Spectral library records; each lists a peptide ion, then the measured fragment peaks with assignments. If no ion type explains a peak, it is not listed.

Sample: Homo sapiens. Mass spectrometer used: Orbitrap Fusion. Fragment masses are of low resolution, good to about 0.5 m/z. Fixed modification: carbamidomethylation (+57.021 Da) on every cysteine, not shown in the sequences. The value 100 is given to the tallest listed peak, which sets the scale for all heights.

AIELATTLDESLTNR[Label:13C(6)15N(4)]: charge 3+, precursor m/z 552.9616
157.09 100 a2
185.08 72 y1 or b2
296.21 13 b3-H2O
299.16 11 y2
314.10 25 b3
365.30 10 y6²⁺
400.23 47 y3
427.24 10 b4
498.28 14 b5
513.31 31 y4
600.37 49 y5
601.29 10 y5 M+1
711.39 11 y6-H2O
729.42 29 y6
844.40 52 y7
845.42 29 y7 M+1
957.50 16 y8
1058.47 9 y9
Certainty: 99%

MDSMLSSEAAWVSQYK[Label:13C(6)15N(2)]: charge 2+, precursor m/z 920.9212
155.10 16 y1
159.03 17 immonium W
219.07 30 a2
247.03 42 b2
316.10 73 b3-H2O
318.22 32 y2
334.10 99 b3
428.24 27 y3-H2O
446.23 27 y3
447.12 32 b4-H2O
533.29 100 y4
534.25 21 y4 M+1
632.35 59 y5
633.45 14 y5 M+1
818.39 40 y6
819.30 15 y6 M+1
889.48 31 y7
960.54 32 y8
1089.53 21 y9
1176.56 37 y10
1177.54 27 y10 M+1
1263.57 81 y11
1264.57 43 y11 M+1
1376.73 27 y12
1377.65 19 y12 M+1
Certainty: 99%

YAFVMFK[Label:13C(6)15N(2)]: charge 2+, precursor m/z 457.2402
120.14 58 immonium F
155.12 46 y1
207.11 100 a2
235.04 29 b2
284.16 17 y2-H2O
302.15 76 y2
433.22 52 y3
434.19 7 y3 M+1
532.27 24 y4
533.22 4 y4 M+1
679.35 23 y5
680.32 7 y5 M+1
750.42 19 y6
751.36 5 y6 M+1
Certainty: 99%

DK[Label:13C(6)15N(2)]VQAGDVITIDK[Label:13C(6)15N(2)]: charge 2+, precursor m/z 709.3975
137.14 100 y1-H2O
155.09 31 y1
234.13 72 b2-H2O
252.08 63 b2
270.16 45 y2
323.16 12 a3
333.17 57 b3-H2O
351.11 40 b3
383.16 20 y3
484.26 56 y4
485.21 12 y4 M+1
597.40 24 y5
696.36 15 y6
722.30 11 b7
821.36 14 b8
868.42 28 y8
869.42 16 y8 M+1
939.46 47 y9
940.48 25 y9 M+1
1049.52 14 y10-H2O
1050.49 34 y10-NH3
1051.43 17 y10-NH3 M+1
1067.50 39 y10
1068.51 29 y10 M+1
1131.59 11 b11-NH3
1166.58 25 y11
1167.55 22 y11 M+1
1246.61 11 b12-NH3
Certainty: 99%

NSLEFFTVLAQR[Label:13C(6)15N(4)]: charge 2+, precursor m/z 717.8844
174.07 28 a2
185.08 54 y1
202.04 52 b2
295.10 49 y2-H2O
297.13 26 b3-H2O
298.12 29 b3-NH3
315.10 39 b3
384.17 26 y3
427.20 18 b4-NH3
497.31 30 y4
596.34 26 y5
697.38 55 y6
698.39 19 y6 M+1
844.49 73 y7
845.46 39 y7 M+1
991.53 100 y8
992.48 57 y8 M+1
1120.53 89 y9
1121.53 54 y9 M+1
1233.62 19 y10
Certainty: 99%